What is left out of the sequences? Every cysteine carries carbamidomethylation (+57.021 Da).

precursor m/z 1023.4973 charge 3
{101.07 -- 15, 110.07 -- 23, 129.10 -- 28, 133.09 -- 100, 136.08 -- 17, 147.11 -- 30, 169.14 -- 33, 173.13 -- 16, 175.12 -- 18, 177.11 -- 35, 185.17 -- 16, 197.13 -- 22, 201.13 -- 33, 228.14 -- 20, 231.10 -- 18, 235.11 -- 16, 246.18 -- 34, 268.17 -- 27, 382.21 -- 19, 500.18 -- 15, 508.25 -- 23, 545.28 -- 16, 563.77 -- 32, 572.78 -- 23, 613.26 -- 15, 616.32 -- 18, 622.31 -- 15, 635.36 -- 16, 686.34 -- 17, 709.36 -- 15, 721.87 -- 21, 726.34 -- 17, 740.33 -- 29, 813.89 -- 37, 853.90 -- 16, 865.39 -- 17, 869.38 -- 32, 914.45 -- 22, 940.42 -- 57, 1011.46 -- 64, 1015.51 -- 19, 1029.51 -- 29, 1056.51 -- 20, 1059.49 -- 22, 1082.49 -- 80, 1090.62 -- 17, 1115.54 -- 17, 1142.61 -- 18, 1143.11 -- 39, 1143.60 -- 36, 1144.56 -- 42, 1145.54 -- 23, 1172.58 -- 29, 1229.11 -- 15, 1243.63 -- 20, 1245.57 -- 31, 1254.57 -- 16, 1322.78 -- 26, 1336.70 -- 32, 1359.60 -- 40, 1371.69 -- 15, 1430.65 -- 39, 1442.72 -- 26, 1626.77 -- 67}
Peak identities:
175.12  y_1 +R
508.25  y_4 +MMA
740.33  y_6 +TM
869.38  y_7 +E
940.42  y_8 +A
1011.46  y_9 +A
1082.49  y_10 +A
1245.57  y_11 +Y
1359.60  y_12 +N
1430.65  y_13 +A
1626.77  y_15 +PV
813.89  y_15²⁺
686.34  b_6
914.45  b_8 +DI
1015.51  b_9 +T
1144.56  b_10 +E
572.78  b_10²⁺
1243.63  b_11 +V
622.31  b_11²⁺
1371.69  b_12 +Q
1442.72  b_13 +A
721.87  b_13²⁺
1029.51  b_19²⁺
563.77  b_10-H2O²⁺
231.10  a_2
169.14  int(PV-CO)
197.13  int(PV)
228.14  int(VQ)
235.11  int(YA)
268.17  int(APV)
382.21  int(PVAN)
545.28  int(PVANY)
616.32  int(PVANYA)
101.07  imm. Q
136.08  imm. Y
First choice: EEVKEADITEVQAPVANYAAAETMMMAR - confident
Chemical formula: C129H210N34O46S3; Calculated monoisotopic mass: 3067.4301 Da; Intensity explained: 58%; Cleavages seen: 17 of 27; Neutral mass: 3067.470 Da

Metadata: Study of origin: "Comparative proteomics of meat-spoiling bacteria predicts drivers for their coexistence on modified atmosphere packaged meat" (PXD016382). Experimental condition: material: bacterial cells; medium: meat simulation medium; time: exponential growth phase. enzyme=trypsin. Mass spectrometer Q Exactive HF-X, fragmentation HCD.